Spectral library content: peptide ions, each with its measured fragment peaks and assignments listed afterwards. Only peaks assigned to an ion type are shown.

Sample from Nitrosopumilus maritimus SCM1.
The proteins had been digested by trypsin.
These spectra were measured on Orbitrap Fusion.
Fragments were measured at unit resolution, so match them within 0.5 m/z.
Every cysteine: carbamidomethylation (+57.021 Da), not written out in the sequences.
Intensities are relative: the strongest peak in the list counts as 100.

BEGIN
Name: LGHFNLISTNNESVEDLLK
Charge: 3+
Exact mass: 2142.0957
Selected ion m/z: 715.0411
(260.14,17) (y2)
(488.36,19) (y4)
(569.31,25) (b5)
(617.40,33) (y5)
(631.37,29) (y11 2+)
(682.42,100) (b6)
(683.39,39) (b6 iso1)
(795.51,48) (b7)
(796.49,18) (b7 iso1)
(803.49,84) (y7)
(804.51,34) (y7 iso1)
(876.98,46) (b16-H2O 2+)
(882.53,17) (b8)
(914.53,16) (y8-H2O)
(932.54,26) (y8)
(1046.58,28) (y9)
(1331.64,18) (y12-NH3)
(1348.75,22) (y12)
END
Probability correct: 99%

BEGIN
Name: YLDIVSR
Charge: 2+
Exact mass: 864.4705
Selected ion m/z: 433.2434
(158.13,3) (y1-NH3)
(175.16,10) (y1)
(245.20,7) (y2-NH3)
(249.20,55) (a2)
(262.19,7) (y2)
(277.24,9) (b2)
(344.27,5) (y3-NH3)
(361.25,15) (y3)
(392.19,8) (b3)
(474.35,29) (y4)
(475.35,6) (y4 iso1)
(571.39,3) (y5-H2O)
(589.39,100) (y5)
(590.37,32) (y5 iso1)
(702.46,23) (y6)
(703.45,9) (y6 iso1)
END
Probability correct: 99%

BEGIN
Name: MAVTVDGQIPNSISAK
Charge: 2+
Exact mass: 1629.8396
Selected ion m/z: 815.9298
(147.10,7) (y1)
(175.12,9) (a2)
(201.15,10) (y2-NH3)
(203.17,31) (b2)
(302.21,19) (b3)
(305.26,15) (y3)
(385.28,30) (b4-H2O)
(403.27,18) (b4)
(484.31,12) (b5-H2O)
(502.29,5) (b5)
(505.31,5) (y5)
(698.44,6) (y7-H2O)
(716.51,100) (y7)
(717.49,20) (y7 iso1)
(802.46,5) (b8)
(806.95,5) (precursor-H2O 2+)
(829.56,18) (y8)
(830.51,5) (y8 iso1)
(915.49,5) (b9)
(957.69,5) (y9)
(1014.61,32) (y10)
(1015.66,14) (y10 iso1)
(1112.61,7) (y11-NH3)
(1129.65,60) (y11)
(1130.64,28) (y11 iso1)
(1228.71,23) (y12)
(1229.72,10) (y12 iso1)
(1329.76,23) (y13)
(1330.77,13) (y13 iso1)
END
Probability correct: 99%

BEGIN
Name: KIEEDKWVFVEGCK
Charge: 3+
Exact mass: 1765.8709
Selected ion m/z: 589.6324
(147.11,23) (y1)
(159.06,27) (imm. W)
(364.23,33) (y3)
(465.30,14) (b7 2+)
(493.30,43) (y4)
(494.27,16) (y4 iso1)
(514.87,15) (b8 2+)
(592.29,37) (y5)
(593.29,19) (y5 iso1)
(615.36,19) (b5)
(634.41,31) (y10 2+)
(739.39,100) (y6)
(740.40,36) (y6 iso1)
(743.48,25) (b6)
(754.38,15) (y12-H2O 2+)
(763.38,16) (y12 2+)
(819.94,26) (y13 2+)
(838.47,55) (y7)
(839.42,24) (y7 iso1)
(1024.50,16) (y8)
END
Probability correct: 99%